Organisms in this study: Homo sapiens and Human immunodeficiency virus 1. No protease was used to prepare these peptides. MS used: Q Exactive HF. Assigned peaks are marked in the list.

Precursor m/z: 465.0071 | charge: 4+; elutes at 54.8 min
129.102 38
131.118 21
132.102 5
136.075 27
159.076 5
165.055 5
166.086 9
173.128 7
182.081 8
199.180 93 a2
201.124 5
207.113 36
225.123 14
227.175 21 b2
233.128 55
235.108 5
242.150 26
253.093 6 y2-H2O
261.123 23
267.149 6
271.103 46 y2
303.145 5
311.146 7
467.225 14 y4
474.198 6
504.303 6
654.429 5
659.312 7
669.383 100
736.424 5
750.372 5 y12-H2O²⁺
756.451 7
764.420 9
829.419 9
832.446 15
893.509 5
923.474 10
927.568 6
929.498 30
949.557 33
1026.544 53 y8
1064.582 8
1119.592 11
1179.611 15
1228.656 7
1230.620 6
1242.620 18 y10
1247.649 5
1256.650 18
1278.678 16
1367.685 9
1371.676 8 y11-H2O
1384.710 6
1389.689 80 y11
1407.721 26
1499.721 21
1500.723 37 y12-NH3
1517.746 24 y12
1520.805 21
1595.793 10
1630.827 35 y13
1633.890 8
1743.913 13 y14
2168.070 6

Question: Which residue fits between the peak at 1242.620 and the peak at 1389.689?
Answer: For a gap of 147.069, the match is phenylalanine (F), with residue mass 147.068.

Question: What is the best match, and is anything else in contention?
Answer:
- LLLQFTDKRFQPVHD (firm)

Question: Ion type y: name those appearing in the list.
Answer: y2, y4, y8, y10, y11, y12, y13 and y14.

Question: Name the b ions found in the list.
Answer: b2.

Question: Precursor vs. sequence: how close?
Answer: m/z (calc) = 465.0059; error = +2.6 ppm.